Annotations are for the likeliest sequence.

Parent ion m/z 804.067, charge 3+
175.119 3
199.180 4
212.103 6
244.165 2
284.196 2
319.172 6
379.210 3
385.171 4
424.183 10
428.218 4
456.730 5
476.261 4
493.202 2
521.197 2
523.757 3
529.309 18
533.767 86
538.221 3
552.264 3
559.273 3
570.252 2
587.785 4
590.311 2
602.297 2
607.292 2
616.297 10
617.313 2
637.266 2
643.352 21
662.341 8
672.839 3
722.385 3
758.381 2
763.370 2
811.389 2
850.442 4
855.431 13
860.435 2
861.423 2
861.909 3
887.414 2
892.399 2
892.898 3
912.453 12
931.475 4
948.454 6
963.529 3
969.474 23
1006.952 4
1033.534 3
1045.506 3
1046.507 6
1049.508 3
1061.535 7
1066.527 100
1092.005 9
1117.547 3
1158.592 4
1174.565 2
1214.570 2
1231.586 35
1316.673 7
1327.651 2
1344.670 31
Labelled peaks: 1066.527 -> y11+ | 533.767 -> y11++ | 1231.586 -> b12+ | 1344.670 -> b13+ | 969.474 -> y10+ | 643.352 -> y6+ | 529.309 -> y5+ | 855.431 -> y8+ | 912.453 -> y9+ | 616.297 -> b12++ | 424.183 -> PDNP internal | 662.341 -> b5+ | 1316.673 -> a13+ | 212.103 -> NP internal | 319.172 -> y3+ | 1046.507 -> b9+ | 456.730 -> y9++ | 587.785 -> b11++ | 385.171 -> PTAD internal | 476.261 -> PHLQ internal | 931.475 -> b8+ | 428.218 -> y8++ | 523.757 -> b9++ | 1049.508 -> y11-NH3+ | 672.839 -> b13++ | 175.119 -> y1+ | 1117.547 -> b10+ | 559.273 -> b10++ | 379.210 -> HLQ internal | 1327.651 -> b13-NH3+ | 590.311 -> y12++ | 758.381 -> y7+ | 1214.570 -> b12-NH3+ | 860.435 -> b7+ | 607.292 -> b12-H2O++ | 1174.565 -> b11+
Call: WPHLQPTADAGGLPGGPDNPLGSR
Probability correct: 99%
Elemental formula: C106H160N32O33 | Monoisotopic mass: 2409.1826 Da | Share of listed intensity explained: 84% | Backbone bonds with an ion: 16 of 23 | Precursor neutral mass: 2409.179 Da | Order not shown by the fragments: W1-Q5, P6-T7, P20-L21, G22-S23

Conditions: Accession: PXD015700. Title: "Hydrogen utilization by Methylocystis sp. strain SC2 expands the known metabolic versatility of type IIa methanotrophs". Organism of origin: Methylocystis hydrogenophila. The study tests whether the type IIa methanotroph Methylocystis sp. strain SC2 can use hydrogen together with methane to raise biomass and protein yield. Cultures were grown at different CH4/O2 ratios with or without added H2, and their proteomes were compared by label-free proteomics. Protease for the digest: trypsin. Spectra from Q Exactive.